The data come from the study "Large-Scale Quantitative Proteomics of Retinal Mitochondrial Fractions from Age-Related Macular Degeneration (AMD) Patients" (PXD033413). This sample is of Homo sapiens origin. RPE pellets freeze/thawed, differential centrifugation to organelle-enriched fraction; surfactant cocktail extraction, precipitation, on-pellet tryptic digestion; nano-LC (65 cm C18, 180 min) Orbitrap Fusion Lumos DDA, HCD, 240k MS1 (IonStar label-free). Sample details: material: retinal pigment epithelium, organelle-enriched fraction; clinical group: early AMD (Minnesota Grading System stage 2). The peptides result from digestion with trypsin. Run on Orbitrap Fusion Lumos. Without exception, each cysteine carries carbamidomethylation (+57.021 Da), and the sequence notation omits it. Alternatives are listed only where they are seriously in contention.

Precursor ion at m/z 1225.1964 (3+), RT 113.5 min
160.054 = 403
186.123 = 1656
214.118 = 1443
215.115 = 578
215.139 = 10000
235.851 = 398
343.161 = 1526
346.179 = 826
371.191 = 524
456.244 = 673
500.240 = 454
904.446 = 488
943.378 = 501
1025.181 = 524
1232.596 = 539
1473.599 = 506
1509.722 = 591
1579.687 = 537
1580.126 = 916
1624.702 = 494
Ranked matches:
1. NVELQCLDADDAKATFDEEEGRDEYDEVAMPV (60%)
Fragment annotation: y2 215.139 | y3 346.179 | b2 214.118 | b3 343.161 | b4 456.244 | a2 186.123 | int. ELQ 371.191